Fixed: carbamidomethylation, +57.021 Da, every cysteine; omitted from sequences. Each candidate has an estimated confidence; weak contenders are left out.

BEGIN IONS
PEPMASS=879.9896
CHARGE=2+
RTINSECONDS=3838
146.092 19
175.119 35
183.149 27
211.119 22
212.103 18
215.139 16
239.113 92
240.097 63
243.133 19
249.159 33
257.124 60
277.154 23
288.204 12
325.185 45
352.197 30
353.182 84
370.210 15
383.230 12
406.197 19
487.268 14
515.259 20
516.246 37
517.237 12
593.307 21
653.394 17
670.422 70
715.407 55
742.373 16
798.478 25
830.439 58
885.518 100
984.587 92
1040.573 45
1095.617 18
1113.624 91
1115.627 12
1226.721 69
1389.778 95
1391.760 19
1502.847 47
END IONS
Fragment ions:
| m/z | ion |
|---|---|
| 175.119 | y1 |
| 288.204 | y2 |
| 670.422 | y6 |
| 798.478 | y7 |
| 885.518 | y8 |
| 984.587 | y9 |
| 1113.624 | y10 |
| 1226.721 | y11 |
| 1389.778 | y12 |
| 1502.847 | y13 |
| 257.124 | b2 |
| 370.210 | b3 |
| 653.394 | y6-NH3 |
| 1095.617 | y10-H2O |
| 239.113 | b2-H2O |
| 240.097 | b2-NH3 |
| 352.197 | b3-H2O |
| 353.182 | b3-NH3 |
| 515.259 | b4-H2O |
| 516.246 | b4-NH3 |
| 215.139 | internal-LE-CO |
| 243.133 | internal-LE |
| 249.159 | internal-IY-CO |
| 277.154 | internal-IY |
| 383.230 | internal-PTAL |
| 406.197 | internal-YLE |
Best match: QQIYLEVSQPTALLR
Assignment confidence: 0.99
PTMs: none; Chemical formula: C79H131N21O24; Intensity explained: 76%; Cleavages seen: 10 of 14

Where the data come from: The sample was sourced from Madurella mycetomatis. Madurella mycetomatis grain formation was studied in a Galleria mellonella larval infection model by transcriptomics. Sample details: strain: MM55; material: mycelia; treatment: iron limitation; time: 7 days; medium: iron-deplete yeast nitrogen base with glucose and glutamine, pH 6.5; extract: SDS lysate, FASP tryptic digest. Digestion was done with trypsin. The instrument in this experiment was Q Exactive; ions were fragmented by HCD.